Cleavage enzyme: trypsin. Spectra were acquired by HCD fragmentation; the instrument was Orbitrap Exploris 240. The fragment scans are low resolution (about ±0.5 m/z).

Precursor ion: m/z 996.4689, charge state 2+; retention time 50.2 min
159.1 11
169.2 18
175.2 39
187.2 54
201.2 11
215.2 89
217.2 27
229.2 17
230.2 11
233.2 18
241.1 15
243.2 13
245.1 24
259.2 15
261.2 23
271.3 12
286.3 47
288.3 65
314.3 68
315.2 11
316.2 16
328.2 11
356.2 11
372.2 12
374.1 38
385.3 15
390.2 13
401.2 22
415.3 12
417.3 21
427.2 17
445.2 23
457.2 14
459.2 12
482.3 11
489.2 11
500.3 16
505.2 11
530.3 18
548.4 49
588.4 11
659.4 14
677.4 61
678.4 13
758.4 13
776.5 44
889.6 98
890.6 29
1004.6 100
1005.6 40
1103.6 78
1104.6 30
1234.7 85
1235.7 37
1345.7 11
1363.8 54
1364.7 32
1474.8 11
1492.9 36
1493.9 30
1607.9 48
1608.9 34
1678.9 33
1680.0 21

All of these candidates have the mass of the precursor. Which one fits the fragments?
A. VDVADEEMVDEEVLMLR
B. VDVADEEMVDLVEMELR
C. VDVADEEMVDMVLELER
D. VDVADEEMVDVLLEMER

Pick B, VDVADEEMVDLVEMELR. Totals of matched b and y ions: 15 for A, 19 for B, 16 for C and 15 for D.

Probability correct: 0.99
Labelled peaks: 175.2 is y1, 187.2 is a2, 215.2 is b2, 271.3 is y2-NH3, 286.3 is a3, 288.3 is y2, 314.3 is b3, 385.3 is b4, 417.3 is y3, 482.3 is b5-H2O, 500.3 is b5, 530.3 is y4-H2O, 548.4 is y4, 659.4 is y5-H2O, 677.4 is y5, 678.4 is y5 M+1, 758.4 is b7, 776.5 is y6, 889.6 is y7, 890.6 is y7 M+1, 1004.6 is y8, 1005.6 is y8 M+1, 1103.6 is y9, 1104.6 is y9 M+1, 1234.7 is y10, 1235.7 is y10 M+1, 1345.7 is y11-H2O, 1363.8 is y11, 1364.7 is y11 M+1, 1474.8 is y12-H2O, 1492.9 is y12, 1493.9 is y12 M+1, 1607.9 is y13, 1608.9 is y13 M+1, 1678.9 is y14, 1680.0 is y14 M+1